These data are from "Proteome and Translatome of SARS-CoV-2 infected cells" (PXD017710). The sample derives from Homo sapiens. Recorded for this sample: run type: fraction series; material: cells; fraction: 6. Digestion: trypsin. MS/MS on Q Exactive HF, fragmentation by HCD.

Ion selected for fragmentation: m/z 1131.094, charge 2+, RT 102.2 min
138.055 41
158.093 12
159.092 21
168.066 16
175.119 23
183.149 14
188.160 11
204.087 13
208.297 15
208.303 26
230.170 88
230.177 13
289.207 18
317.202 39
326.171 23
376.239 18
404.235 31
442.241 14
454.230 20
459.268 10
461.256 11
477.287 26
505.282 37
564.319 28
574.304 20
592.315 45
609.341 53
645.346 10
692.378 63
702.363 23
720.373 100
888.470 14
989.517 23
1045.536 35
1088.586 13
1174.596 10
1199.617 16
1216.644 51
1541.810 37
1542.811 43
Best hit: (+229.16)-SSTSQPLDQVTGSVWNLGR (almost certain, 99%)
Monoisotopic mass: 2260.1651 Da
Share of listed intensity explained: 80%
Bond coverage: 12 of 18
Precursor neutral mass: 2260.173 Da
Termini: one end was not made by the enzyme
Peak annotations:
y1 +R 175.119
y4 +NLG 459.268
y5 +W 645.346
y8 +GSV 888.470
y9 +T 989.517
y10 +V 1088.586
y11 +Q 1216.644
y14 +PLD 1541.810
b1 +(+229.16)-S 317.202
b2 +S 404.235
b3 +T 505.282
b4 +S 592.315
b5 +Q 720.373
b8 +PLD 1045.536
y1-NH3 158.093
y4-NH3 442.241
y11-NH3 1199.617
b4-H2O 574.304
b5-H2O 702.363
a1 289.207
a2 376.239
a3 477.287
a4 564.319
a5 692.378
internal PLD 326.171
internal QPLD 454.230
W immonium 159.092
cleaved tag 230.170
y14 isotope 1542.811